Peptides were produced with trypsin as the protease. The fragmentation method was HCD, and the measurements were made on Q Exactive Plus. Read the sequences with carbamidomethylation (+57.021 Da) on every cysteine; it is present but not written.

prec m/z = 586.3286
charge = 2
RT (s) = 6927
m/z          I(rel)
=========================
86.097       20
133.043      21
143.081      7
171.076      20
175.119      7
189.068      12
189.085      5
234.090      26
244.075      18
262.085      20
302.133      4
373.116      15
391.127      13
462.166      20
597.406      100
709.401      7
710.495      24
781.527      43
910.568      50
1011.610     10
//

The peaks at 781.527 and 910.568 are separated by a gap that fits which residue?
A difference of 129.041 is observed; it matches glutamate (E), residue mass 129.043.

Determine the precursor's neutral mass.
Neutral mass: 1170.643 Da; formula: (m/z − 1.00728) × 2.

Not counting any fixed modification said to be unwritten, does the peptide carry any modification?
No modifications to list.

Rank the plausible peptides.
1. CTEALPLLVR, probability 99%

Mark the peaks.
86.097 (imm(L/I)); 133.043 (a1); 175.119 (y1); 234.090 (a2); 244.075 (b2-H2O); 262.085 (b2); 302.133 (TEA internal); 373.116 (b3-H2O); 391.127 (b3); 462.166 (b4); 597.406 (y5); 710.495 (y6); 781.527 (y7); 910.568 (y8); 1011.610 (y9)

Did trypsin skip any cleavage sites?
Zero missed sites.

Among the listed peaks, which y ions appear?
y1, y5, y6, y7, y8 and y9.

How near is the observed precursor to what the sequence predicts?
The m/z calculates to 586.3288, so the error is -0.4 ppm.